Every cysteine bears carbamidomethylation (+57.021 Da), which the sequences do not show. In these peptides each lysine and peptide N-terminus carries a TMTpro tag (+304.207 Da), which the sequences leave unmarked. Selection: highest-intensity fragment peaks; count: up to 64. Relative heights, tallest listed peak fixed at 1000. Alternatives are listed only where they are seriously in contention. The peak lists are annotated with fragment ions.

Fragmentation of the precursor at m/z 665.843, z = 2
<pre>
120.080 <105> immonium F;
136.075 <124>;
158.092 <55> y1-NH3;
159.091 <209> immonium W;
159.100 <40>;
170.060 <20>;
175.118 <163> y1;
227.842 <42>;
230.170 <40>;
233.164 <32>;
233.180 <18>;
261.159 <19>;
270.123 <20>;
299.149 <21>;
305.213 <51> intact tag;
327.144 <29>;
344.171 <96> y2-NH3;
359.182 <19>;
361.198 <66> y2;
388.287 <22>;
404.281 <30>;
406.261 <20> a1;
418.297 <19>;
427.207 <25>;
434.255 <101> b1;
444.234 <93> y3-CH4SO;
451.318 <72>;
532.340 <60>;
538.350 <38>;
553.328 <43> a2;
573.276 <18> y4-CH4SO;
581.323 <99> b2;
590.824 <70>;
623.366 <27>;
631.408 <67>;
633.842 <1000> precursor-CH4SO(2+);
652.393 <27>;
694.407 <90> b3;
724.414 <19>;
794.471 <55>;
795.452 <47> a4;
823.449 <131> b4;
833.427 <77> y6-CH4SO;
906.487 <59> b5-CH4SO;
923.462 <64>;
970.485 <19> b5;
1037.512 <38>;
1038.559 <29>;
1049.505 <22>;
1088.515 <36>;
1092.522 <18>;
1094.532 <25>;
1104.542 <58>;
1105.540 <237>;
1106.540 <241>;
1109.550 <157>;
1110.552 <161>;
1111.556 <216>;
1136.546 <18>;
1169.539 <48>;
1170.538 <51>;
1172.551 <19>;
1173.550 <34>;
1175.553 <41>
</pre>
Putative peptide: EFIEM(+15.99)WR
Match probability: 99%
Mods: oxidation on M5; Monoisotopic mass: 1329.6712 Da; Intensity explained: 51%; Backbone bonds with an ion: 6 of 6; Species: Homo sapiens; Measured neutral mass: 1329.671 Da

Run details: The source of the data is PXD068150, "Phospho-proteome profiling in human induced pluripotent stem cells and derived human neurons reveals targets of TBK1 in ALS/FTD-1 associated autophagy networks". The sample derives from Homo sapiens. Sample conditions: method: TMTpro 18-plex, Orbitrap HCD MS2. Peptides were generated by digestion with trypsin. Fragmentation method: HCD.